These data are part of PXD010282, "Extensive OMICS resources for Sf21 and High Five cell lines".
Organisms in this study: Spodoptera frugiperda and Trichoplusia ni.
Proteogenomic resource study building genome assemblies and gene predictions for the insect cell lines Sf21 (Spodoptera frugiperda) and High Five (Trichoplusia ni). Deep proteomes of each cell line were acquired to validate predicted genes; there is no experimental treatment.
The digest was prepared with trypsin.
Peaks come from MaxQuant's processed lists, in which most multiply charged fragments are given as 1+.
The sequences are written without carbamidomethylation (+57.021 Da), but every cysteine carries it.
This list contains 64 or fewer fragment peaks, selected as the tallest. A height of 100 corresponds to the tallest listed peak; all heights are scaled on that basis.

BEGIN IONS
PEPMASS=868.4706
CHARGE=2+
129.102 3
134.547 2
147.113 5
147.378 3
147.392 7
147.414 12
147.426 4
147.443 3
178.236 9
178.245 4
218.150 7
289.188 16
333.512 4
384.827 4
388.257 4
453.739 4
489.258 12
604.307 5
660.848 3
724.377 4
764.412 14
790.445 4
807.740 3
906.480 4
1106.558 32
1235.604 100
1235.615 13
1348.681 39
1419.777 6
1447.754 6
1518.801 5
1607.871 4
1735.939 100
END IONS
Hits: {"RLEHIDAAAEELVAAK": 0.99}
Mods: none
Calculated mass: 1734.9264 Da
Explained intensity: 81%
Bonds covered: 9 of 15
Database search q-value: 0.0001
Protein match: Spectrin beta chain, non-erythrocytic 1 isoform X1 (LOC113507246, A0A7E5WZP3)
Species: Trichoplusia ni
Measured neutral mass: 1734.927 Da
Stretches of unproven order: R1-D6
Fragment matches:
prec: 1735.94
b11: 1235.60
b12: 1348.68
b10: 1106.56
y3: 289.19
b6: 764.41
b9(2+): 489.26
y2: 218.15
b13: 1447.75
y1: 147.11
b14: 1518.80
b8: 906.48
b8(2+): 453.74
y4: 388.26
b13(2+): 724.38
y13-NH3(2+): 660.85
y1-H2O: 129.10